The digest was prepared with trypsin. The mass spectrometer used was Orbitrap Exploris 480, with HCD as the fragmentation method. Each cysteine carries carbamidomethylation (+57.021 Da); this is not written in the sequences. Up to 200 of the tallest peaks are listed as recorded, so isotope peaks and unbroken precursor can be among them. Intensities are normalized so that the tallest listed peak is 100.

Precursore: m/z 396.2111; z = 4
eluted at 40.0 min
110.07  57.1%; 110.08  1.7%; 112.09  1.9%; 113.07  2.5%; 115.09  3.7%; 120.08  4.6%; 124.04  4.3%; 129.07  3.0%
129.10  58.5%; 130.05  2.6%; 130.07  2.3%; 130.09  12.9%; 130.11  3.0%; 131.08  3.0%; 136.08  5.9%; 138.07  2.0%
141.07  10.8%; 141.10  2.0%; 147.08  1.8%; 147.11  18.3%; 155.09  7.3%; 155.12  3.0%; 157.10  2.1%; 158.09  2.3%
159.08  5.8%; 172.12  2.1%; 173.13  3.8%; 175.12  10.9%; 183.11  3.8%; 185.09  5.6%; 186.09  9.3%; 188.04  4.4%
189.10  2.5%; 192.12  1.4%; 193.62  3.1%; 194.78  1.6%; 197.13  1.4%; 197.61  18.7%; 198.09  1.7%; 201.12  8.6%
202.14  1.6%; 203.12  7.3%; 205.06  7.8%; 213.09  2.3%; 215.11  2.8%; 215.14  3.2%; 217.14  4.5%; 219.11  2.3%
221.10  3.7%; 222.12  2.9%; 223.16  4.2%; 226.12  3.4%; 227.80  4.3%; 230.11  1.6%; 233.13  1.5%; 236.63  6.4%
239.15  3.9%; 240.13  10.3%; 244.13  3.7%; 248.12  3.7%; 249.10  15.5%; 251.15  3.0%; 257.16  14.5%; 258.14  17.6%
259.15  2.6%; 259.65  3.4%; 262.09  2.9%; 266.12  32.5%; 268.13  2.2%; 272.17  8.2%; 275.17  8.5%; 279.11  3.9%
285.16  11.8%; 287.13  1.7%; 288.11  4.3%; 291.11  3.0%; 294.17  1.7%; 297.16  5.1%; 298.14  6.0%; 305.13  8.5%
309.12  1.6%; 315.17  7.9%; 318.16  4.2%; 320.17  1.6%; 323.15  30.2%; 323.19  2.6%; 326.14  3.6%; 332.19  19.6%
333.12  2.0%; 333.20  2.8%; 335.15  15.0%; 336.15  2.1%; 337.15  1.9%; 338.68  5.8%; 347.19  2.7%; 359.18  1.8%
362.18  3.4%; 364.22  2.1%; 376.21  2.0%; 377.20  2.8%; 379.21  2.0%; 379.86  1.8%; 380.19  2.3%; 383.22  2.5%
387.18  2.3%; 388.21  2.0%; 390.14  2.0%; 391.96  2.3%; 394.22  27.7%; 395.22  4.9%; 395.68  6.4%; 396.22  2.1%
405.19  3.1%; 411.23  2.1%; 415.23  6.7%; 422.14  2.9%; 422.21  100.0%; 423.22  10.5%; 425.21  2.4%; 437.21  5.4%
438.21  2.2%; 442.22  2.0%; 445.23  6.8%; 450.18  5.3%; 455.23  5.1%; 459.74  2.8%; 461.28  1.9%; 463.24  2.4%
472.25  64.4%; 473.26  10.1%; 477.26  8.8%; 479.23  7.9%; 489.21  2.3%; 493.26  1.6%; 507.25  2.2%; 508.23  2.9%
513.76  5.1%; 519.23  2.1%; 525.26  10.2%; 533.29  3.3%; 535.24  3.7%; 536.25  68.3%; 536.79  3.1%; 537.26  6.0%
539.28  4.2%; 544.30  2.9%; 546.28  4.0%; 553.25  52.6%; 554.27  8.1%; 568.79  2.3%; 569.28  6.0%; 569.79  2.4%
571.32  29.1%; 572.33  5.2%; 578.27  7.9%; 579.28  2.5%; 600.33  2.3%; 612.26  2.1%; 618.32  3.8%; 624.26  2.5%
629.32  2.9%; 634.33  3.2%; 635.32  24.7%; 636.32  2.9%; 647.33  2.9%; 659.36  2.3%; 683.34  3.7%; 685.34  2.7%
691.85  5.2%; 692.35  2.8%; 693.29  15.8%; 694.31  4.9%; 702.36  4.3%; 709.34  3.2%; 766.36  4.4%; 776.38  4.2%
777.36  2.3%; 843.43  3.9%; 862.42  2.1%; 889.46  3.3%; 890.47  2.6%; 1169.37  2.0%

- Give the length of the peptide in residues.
  13 residues.

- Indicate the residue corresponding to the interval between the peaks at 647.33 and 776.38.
  The observed gap, 129.05, agrees with the residue mass of glutamate (E), 129.04.

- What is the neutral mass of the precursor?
  Result 1580.815 Da; calc: (m/z − 1.00728) × 4.

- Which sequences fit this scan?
  KADIQHLEEDKQK [near certain, 99%]

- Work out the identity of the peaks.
  y1 147.11; y2 275.17; y3++ 202.14; y4++ 259.65; y5 647.33; y6 776.38; y7 889.46; y7+++ 297.16; y8++ 513.76; y10++ 634.33; y11++ 691.85; b3 315.17; b6++ 347.19; y1-H2O 129.10; y1-NH3 130.09; y2-H2O 257.16; y2-NH3 258.14; y3-NH3++ 193.62; y5-H2O 629.32; y9-H2O++ 568.79; y9-NH3++ 569.28; y11-NH3++ 683.34; b2-NH3 183.11; b3-NH3 298.14; b5-NH3 539.28; b6-NH3++ 338.68; b8-NH3++ 459.74; prec-NH3++++ 391.96; H immonium 110.07; y2-NH3 isotope 259.15; y9-NH3++ isotope 569.79; y11++ isotope 692.35; y7 isotope 890.47

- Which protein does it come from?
  Centrosomal protein of 55 kDa (Cep55, Q8BT07), residues 287 to 299.

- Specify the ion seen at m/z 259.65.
  The ion y4++ accounts for m/z 259.65: the last 4 residues (DKQK), charge 2+.

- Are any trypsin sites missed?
  The sequence shows 2: after K1 and K11.

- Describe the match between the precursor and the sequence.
  Taking 396.2112 as the calculated m/z, the error equals -0.3 ppm.